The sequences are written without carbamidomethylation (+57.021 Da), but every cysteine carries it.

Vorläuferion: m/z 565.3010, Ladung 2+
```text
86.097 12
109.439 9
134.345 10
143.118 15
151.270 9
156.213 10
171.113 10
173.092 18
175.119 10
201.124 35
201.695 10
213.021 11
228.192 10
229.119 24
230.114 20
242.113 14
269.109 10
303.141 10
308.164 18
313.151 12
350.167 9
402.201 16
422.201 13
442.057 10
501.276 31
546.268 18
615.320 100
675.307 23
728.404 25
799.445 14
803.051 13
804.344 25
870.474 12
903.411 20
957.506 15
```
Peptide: ATSAALPQSQR
Confidence in the match: confident, 99%
Calculated monoisotopic mass: 1128.5887 Da
Precursor mass error: -1.1 ppm
Bond coverage: 6 of 10
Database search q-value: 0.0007
Species: Mus musculus
Neutral mass: 1128.587 Da
Assigned peaks: L/I immonium 86.097 | b2 173.092 | y1 175.119 | SAA internal 230.114 | b3-H2O 242.113 | y5(2+) 308.164 | b4-H2O 313.151 | b5 402.201 | y5 615.320 | y6 728.404 | y7 799.445 | y8 870.474 | y9 957.506

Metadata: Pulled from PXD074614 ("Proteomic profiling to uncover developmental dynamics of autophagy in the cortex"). This one is from Mus musculus. The study examines how the autophagy-associated proteome of cortical synapses changes during postnatal mouse brain development. Crude synaptosomes from wild-type mouse cortex at postnatal days 5, 10 and 20 (three to four pooled biological replicates each, technical triplicates) were profiled by label-free proteomics, alongside a separate transcriptomic analysis. Sample details: material: cortical synaptosomes; genotype: wild type; time: postnatal day 5. Proteins were proteolysed with trypsin. Spectra were acquired on Q Exactive.